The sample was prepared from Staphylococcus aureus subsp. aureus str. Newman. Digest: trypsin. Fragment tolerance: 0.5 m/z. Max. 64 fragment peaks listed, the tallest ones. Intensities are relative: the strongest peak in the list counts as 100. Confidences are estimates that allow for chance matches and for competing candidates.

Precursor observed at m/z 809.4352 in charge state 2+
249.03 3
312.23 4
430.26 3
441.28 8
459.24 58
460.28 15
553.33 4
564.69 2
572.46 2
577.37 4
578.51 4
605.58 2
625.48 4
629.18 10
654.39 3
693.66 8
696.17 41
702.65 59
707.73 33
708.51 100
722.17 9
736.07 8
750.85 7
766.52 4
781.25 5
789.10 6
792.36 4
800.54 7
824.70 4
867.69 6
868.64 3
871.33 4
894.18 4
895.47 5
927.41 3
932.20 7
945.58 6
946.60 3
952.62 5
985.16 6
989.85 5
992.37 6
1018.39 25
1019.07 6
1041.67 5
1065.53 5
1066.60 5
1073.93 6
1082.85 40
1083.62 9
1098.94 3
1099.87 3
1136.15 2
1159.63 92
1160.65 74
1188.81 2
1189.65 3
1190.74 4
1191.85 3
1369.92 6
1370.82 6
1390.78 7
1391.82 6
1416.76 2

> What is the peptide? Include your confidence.
DVPQIIWHGLPLTE (0.99)

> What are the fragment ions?
m/z 249.03: y2
m/z 459.24: y4
m/z 572.46: y5
m/z 629.18: y6
m/z 766.52: y7
m/z 952.62: y8
m/z 1065.53: y9
m/z 702.65: y12²⁺
m/z 312.23: b3
m/z 553.33: b5
m/z 1159.63: b10
m/z 1369.92: b12
m/z 441.28: y4-H2O
m/z 1018.39: a9
m/z 800.54: precursor-H2O²⁺
m/z 460.28: y4 13C
m/z 1160.65: b10 13C
m/z 1370.82: b12 13C

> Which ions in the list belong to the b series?
b3, b5, b10 and b12.

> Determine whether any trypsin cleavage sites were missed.
None.

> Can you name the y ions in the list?
y2, y4, y5, y6, y7, y8, y9 and y12.